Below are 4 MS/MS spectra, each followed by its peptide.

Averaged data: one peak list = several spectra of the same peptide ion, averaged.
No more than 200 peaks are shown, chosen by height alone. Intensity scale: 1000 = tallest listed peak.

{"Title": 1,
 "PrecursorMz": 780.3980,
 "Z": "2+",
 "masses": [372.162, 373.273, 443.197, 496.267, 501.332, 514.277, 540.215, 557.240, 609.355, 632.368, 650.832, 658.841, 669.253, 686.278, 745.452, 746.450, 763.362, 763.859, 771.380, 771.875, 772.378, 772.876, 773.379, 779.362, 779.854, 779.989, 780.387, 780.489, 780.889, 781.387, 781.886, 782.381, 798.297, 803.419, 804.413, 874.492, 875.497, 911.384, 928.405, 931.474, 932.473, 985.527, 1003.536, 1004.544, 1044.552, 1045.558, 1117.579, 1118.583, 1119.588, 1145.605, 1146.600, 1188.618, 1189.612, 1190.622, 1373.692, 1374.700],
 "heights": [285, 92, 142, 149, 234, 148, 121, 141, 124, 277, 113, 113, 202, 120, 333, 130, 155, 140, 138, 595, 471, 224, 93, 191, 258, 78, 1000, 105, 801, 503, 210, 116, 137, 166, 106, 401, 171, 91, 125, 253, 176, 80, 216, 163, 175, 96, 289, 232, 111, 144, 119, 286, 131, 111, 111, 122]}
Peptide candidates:
#1 WGQANEELMQILK | 99%
Mods: none; Chemical formula: C69H110N18O21S
Ion assignments: 372.16 -> b3, 373.27 -> y3, 443.20 -> b4, 501.33 -> y4, 540.22 -> b5-NH3, 557.24 -> b5, 632.37 -> y5, 658.84 -> y11++, 669.25 -> b6-NH3, 686.28 -> b6, 745.45 -> y6, 746.45 -> y6 isotope, 771.38 -> precursor-H2O++, 771.88 -> precursor-NH3++, 772.38 -> precursor-NH3++ isotope, 772.88 -> precursor-NH3++ 2nd isotope, 773.38 -> precursor-NH3++ 3rd isotope, 780.39 -> precursor++, 780.89 -> precursor++ isotope, 781.39 -> precursor++ 2nd isotope, 781.89 -> precursor++ 3rd isotope, 798.30 -> b7-NH3, 874.49 -> y7, 875.50 -> y7 isotope, 911.38 -> b8-NH3, 928.41 -> b8, 985.53 -> y8-H2O, 1003.54 -> y8, 1004.54 -> y8 isotope, 1117.58 -> y9, 1118.58 -> y9 isotope, 1119.59 -> y9 2nd isotope, 1188.62 -> y10, 1189.61 -> y10 isotope, 1190.62 -> y10 2nd isotope, 1373.69 -> y12, 1374.70 -> y12 isotope

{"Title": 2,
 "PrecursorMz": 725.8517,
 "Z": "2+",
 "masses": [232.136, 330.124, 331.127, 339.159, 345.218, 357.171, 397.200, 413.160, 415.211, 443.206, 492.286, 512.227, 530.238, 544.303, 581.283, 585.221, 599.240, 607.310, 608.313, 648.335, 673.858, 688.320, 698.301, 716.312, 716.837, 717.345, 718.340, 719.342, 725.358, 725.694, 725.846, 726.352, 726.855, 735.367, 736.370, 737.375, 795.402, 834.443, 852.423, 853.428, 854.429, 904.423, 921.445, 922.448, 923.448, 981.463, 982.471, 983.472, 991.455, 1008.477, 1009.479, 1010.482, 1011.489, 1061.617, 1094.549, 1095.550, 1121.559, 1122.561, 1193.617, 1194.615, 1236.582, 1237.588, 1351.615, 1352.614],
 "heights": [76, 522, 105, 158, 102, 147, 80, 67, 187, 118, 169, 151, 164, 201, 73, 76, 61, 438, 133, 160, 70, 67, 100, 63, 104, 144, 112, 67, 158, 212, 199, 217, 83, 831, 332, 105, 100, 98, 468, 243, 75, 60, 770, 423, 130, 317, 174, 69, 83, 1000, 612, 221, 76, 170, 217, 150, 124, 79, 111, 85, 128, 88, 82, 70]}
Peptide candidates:
#1 VDDLSWQDFLGR | 99%
Mods: none; Chemical formula: C65H95N17O21
Ion assignments: 232.14 -> y2, 330.12 -> b3, 331.13 -> b3 isotope, 345.22 -> y3, 415.21 -> a4, 443.21 -> b4, 492.29 -> y4, 512.23 -> b5-H2O, 530.24 -> b5, 607.31 -> y5, 608.31 -> y5 isotope, 688.32 -> a6, 698.30 -> b6-H2O, 716.31 -> b6, 716.84 -> precursor-H2O++, 717.35 -> precursor-H2O++ isotope, 725.85 -> precursor++, 726.35 -> precursor++ isotope, 726.86 -> precursor++ 2nd isotope, 735.37 -> y6, 736.37 -> y6 isotope, 737.38 -> y6 2nd isotope, 904.42 -> y7-NH3, 921.45 -> y7, 922.45 -> y7 isotope, 923.45 -> y7 2nd isotope, 991.46 -> y8-NH3, 1008.48 -> y8, 1009.48 -> y8 isotope, 1010.48 -> y8 2nd isotope, 1011.49 -> y8 3rd isotope, 1121.56 -> y9, 1122.56 -> y9 isotope, 1236.58 -> y10, 1237.59 -> y10 isotope, 1351.62 -> y11, 1352.61 -> y11 isotope

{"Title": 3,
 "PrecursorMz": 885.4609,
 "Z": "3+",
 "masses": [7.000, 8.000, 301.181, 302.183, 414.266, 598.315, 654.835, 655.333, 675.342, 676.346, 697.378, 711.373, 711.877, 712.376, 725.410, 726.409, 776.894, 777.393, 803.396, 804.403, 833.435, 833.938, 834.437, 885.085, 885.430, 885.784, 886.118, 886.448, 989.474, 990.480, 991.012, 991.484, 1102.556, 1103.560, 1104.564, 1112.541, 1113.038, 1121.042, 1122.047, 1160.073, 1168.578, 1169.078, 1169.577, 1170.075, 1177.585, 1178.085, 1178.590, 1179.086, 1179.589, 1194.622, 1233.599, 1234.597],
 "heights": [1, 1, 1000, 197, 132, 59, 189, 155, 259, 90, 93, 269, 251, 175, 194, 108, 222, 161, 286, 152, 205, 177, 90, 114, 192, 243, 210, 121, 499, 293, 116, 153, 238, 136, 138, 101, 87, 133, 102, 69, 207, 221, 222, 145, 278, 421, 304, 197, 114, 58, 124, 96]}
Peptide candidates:
#1 VAKPESLPDGTVNLMIWQC[Carbamidomethyl]TIPGK | 90%
Mods: carbamidomethylation on C19; Chemical formula: C118H192N30O35S2
Ion assignments: 301.18 -> y3, 302.18 -> y3 isotope, 414.27 -> y4, 654.84 -> b13++, 655.33 -> b13++ isotope, 675.34 -> y6, 676.35 -> y6 isotope, 711.37 -> b14++, 711.88 -> b14++ isotope, 712.38 -> b14++ 2nd isotope, 725.41 -> b7, 726.41 -> b7 isotope, 776.89 -> b15++, 777.39 -> b15++ isotope, 803.40 -> y7, 804.40 -> y7 isotope, 833.44 -> b16++, 833.94 -> b16++ isotope, 834.44 -> b16++ 2nd isotope, 989.47 -> y8, 990.48 -> y8 isotope, 991.48 -> y8 2nd isotope, 1102.56 -> y9, 1103.56 -> y9 isotope, 1104.56 -> y9 2nd isotope, 1121.04 -> b20++, 1168.58 -> b21-H2O++, 1169.08 -> b21-H2O++ isotope, 1169.58 -> b21-H2O++ 2nd isotope, 1170.08 -> b21-H2O++ 3rd isotope, 1177.59 -> b21++, 1178.09 -> b21++ isotope, 1178.59 -> b21++ 2nd isotope, 1179.09 -> b21++ 3rd isotope, 1194.62 -> b12, 1233.60 -> y10, 1234.60 -> y10 isotope

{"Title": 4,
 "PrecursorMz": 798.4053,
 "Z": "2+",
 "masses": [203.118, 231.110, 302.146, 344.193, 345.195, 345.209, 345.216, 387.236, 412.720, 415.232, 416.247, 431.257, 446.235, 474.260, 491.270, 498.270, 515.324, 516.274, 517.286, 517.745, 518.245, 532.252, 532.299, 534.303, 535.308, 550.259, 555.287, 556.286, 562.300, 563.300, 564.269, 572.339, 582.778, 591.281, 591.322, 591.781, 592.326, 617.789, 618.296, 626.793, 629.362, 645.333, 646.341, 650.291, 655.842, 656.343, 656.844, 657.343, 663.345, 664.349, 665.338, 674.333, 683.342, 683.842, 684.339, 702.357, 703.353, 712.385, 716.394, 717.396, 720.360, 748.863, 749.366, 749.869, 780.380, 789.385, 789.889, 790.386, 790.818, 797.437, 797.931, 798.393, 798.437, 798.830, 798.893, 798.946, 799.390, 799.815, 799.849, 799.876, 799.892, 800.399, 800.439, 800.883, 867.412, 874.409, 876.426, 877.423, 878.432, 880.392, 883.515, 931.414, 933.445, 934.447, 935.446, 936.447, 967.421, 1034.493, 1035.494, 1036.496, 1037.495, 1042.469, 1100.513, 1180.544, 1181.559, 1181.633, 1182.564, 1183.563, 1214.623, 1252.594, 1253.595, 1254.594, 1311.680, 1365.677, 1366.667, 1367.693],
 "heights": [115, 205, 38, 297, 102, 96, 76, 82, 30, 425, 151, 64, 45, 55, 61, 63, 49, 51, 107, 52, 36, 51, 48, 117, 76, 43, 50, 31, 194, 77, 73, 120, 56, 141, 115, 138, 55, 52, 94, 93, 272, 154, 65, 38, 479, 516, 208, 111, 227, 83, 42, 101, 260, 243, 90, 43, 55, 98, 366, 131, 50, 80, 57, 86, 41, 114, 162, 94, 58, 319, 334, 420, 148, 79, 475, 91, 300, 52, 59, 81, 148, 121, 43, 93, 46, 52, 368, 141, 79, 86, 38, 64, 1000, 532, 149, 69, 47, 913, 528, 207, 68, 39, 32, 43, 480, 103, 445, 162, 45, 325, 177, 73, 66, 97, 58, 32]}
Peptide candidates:
#1 VMLAFTGC[Carbamidomethyl]SGGVAGLR | 99%
Mods: carbamidomethylation on C8; Chemical formula: C68H114N20O20S2
Ion assignments: 203.12 -> a2, 231.11 -> b2, 344.19 -> b3, 345.20 -> b3 isotope, 345.22 -> y3, 387.24 -> a4, 415.23 -> b4, 416.25 -> y4, 515.32 -> y5, 517.75 -> y11++, 518.25 -> y11++ isotope, 534.30 -> a5, 535.31 -> a5 isotope, 562.30 -> b5, 563.30 -> b5 isotope, 572.34 -> y6, 582.78 -> y12-NH3++, 591.28 -> y12++, 591.78 -> y12++ isotope, 617.79 -> y13-H2O++, 618.30 -> y13-NH3++, 626.79 -> y13++, 629.36 -> y7, 645.33 -> b6-H2O, 646.34 -> b6-H2O isotope, 663.35 -> b6, 664.35 -> b6 isotope, 674.33 -> y14-H2O++, 683.34 -> y14++, 683.84 -> y14++ isotope, 684.34 -> y14++ 2nd isotope, 702.36 -> b7-H2O, 716.39 -> y8, 717.40 -> y8 isotope, 720.36 -> b7, 748.86 -> y15++, 749.37 -> y15++ isotope, 749.87 -> y15++ 2nd isotope, 789.39 -> precursor-H2O++, 789.89 -> precursor-NH3++, 790.39 -> precursor-NH3++ isotope, 798.39 -> precursor++, 798.89 -> precursor++ isotope, 799.39 -> precursor++ 2nd isotope, 876.43 -> y9, 877.42 -> y9 isotope, 878.43 -> y9 2nd isotope, 880.39 -> b8, 933.45 -> y10, 934.45 -> y10 isotope, 935.45 -> y10 2nd isotope, 936.45 -> y10 3rd isotope, 967.42 -> b9, 1034.49 -> y11, 1035.49 -> y11 isotope, 1036.50 -> y11 2nd isotope, 1037.50 -> y11 3rd isotope, 1180.54 -> b12, 1181.56 -> y12, 1182.56 -> y12 isotope, 1183.56 -> y12 2nd isotope, 1252.59 -> y13, 1253.60 -> y13 isotope, 1254.59 -> y13 2nd isotope, 1365.68 -> y14, 1366.67 -> y14 isotope, 1367.69 -> y14 2nd isotope

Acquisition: The sample analysed here came from Zea mays. Fragmentation mode: CID.